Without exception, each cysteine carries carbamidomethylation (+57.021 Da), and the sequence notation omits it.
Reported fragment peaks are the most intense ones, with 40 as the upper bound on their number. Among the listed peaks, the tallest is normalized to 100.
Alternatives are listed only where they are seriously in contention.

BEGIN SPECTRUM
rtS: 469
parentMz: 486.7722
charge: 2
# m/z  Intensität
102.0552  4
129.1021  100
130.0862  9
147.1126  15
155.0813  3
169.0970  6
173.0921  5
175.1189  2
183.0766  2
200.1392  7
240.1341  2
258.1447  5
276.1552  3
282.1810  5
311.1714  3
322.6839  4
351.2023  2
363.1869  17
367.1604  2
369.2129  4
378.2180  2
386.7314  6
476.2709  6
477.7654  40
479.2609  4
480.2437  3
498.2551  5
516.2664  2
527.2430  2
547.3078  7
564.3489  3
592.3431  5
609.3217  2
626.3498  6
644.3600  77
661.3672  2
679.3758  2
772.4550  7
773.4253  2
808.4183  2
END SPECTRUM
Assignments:
* 102.06 = a(1)
* 129.10 = y(1)-H2O
* 130.09 = y(1)-NH3
* 147.11 = y(1)
* 169.10 = int(PA)
* 173.09 = a(2)
* 183.08 = b(2)-H2O
* 200.14 = int(AK)
* 240.13 = b(5)-H2O(2+)
* 258.14 = y(2)-H2O
* 276.16 = y(2)
* 282.18 = int(PAI)
* 311.17 = b(3)-H2O
* 322.68 = y(6)(2+)
* 363.19 = y(3)
* 369.21 = int(PAIS)
* 378.22 = y(7)-NH3(2+)
* 386.73 = y(7)(2+)
* 476.27 = y(4)
* 477.77 = prec-H2O(2+)
* 479.26 = b(5)-H2O
* 480.24 = b(5)-NH3
* 498.26 = int(PAISE)
* 547.31 = y(5)
* 592.34 = b(6)-H2O
* 626.35 = y(6)-H2O
* 644.36 = y(6)
* 679.38 = b(7)-H2O
* 772.46 = y(7)
* 808.42 = b(8)-H2O
Interpretation: EAKPAISEK
Probability correct: 0.99
Mods: none; Formula: C42H73N11O15; Theoretical neutral mass: 971.5288 Da; Precursor error: +1.1 ppm; Share of listed intensity explained: 95%; Bond coverage: 7 of 8; Protein match: Triadin (TRDN, Q13061); Neutral mass: 971.530 Da

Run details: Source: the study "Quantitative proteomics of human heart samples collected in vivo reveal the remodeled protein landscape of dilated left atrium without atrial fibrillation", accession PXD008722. Sample organism: Homo sapiens. The peptides come from proteins digested with trypsin. How were the spectra acquired? On Q Exactive, using HCD.